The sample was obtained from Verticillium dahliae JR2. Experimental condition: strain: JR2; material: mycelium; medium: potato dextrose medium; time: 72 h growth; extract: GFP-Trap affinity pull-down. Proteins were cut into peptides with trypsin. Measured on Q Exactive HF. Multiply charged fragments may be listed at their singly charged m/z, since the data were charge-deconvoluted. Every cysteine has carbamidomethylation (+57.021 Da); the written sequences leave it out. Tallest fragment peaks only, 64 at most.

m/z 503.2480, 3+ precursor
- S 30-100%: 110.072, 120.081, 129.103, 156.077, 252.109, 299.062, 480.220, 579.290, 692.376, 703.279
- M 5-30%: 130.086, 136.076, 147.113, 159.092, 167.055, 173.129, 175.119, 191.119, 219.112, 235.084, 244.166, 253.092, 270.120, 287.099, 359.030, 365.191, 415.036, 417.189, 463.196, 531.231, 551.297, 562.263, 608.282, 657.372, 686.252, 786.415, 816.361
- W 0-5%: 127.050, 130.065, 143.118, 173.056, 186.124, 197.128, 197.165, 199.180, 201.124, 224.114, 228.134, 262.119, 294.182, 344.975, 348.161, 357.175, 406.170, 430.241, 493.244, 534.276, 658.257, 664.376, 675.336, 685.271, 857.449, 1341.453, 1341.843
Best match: NHLDVLIGDNFNH [99%]
PTMs: none; Theoretical neutral mass: 1506.7215 Da; Precursor mass error: +0.4 ppm; Explained intensity: 64%; Bonds covered: 10 of 12; From protein: Allergen Asp f 4 (BJF96_g5080, A0AA44WHN3); Position in protein: 283-295; Species: Verticillium dahliae; Precursor neutral mass: 1506.722 Da
Interpreted peaks: 156.077: y1; 270.120: y2; 417.189: y3; 531.231: y4; 703.279: y6; 816.361: y7; 252.109: b2; 365.191: b3; 480.220: b4; 579.290: b5; 692.376: b6; 253.092: y2-NH3; 127.050: y2-NH3(2+); 685.271: y6-H2O; 686.252: y6-NH3; 235.084: b2-NH3; 463.196: b4-NH3; 562.263: b5-NH3; 224.114: a2; 551.297: a5; 664.376: a6; 173.056: internal GD; 262.119: internal NF; 287.099: internal GDN; 110.072: Imm-H; 120.081: Imm-F